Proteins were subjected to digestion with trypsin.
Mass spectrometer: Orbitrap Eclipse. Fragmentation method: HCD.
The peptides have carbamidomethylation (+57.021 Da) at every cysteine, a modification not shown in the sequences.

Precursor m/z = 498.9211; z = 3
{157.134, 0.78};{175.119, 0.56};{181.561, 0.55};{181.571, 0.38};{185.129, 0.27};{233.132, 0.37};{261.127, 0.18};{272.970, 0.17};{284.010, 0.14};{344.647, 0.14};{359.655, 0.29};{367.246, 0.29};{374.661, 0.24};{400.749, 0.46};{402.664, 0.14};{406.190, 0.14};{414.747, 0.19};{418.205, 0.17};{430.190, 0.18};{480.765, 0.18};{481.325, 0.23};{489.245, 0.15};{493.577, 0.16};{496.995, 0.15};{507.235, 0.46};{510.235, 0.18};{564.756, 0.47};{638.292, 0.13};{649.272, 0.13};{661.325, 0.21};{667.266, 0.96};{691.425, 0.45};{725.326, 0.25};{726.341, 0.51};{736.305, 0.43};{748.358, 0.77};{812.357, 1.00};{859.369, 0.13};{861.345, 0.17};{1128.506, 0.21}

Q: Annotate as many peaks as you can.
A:
y1 +R 175.119
y3 +AC 406.190
y4 +T 507.235
y5 +C 667.266
y6(2+) +H 402.664
y7 +G 861.345
y9 +PK[+42.0106] 1128.506
y9(2+) 564.756
b3 +RPI 367.246
b6 +PK[+42.0106]G 691.425
b7(2+) +H 414.747

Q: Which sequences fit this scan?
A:
1. RPIPK[+42.0106]GHCTACR, 99%

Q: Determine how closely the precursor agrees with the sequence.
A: The mass error is +4.7 ppm, as the calculated m/z is 498.9187.

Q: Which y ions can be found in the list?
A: y1, y3, y4, y5, y6, y7 and y9.

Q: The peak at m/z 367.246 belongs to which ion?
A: For m/z 367.246, the assignment is b3: the first 3 residues (RPI), charge 1+.

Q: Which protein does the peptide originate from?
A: Acetyl-CoA carboxylase (ACC1, Q00955), residues 447 to 458.